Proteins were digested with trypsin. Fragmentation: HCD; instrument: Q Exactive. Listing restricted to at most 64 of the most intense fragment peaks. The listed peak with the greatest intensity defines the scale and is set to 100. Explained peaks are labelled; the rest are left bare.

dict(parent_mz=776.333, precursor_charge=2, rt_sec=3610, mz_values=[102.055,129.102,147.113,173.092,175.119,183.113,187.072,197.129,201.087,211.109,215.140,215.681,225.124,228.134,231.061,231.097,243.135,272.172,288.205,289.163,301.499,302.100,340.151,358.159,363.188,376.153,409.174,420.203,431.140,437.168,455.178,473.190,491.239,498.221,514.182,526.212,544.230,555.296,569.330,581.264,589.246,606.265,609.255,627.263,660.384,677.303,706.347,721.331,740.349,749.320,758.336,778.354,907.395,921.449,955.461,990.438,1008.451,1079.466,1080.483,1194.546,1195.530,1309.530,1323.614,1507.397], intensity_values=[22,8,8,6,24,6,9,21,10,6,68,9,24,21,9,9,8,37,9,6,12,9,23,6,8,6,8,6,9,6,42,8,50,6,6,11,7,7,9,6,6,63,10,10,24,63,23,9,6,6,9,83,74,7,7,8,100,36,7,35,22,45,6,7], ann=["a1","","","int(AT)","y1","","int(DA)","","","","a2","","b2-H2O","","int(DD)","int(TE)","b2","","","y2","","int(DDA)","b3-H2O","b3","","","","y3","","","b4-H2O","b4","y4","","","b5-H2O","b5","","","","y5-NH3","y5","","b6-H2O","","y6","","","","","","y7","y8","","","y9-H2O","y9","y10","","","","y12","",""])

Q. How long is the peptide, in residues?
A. Residues: 14.

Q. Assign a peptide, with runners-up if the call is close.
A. ELDDATETADAMNR
Certainty: confident, 99%
Not ruled out: none in contention

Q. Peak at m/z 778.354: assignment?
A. The ion at m/z 778.354 is y7, corresponding to the last 7 residues (TADAMNR), charge 1+.

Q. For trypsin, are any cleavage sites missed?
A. None were missed.

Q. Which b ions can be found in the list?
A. b2, b3, b4 and b5.

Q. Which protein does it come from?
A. Myosin-9 (MYH9, P14105, Gallus gallus), residues 1898 to 1911.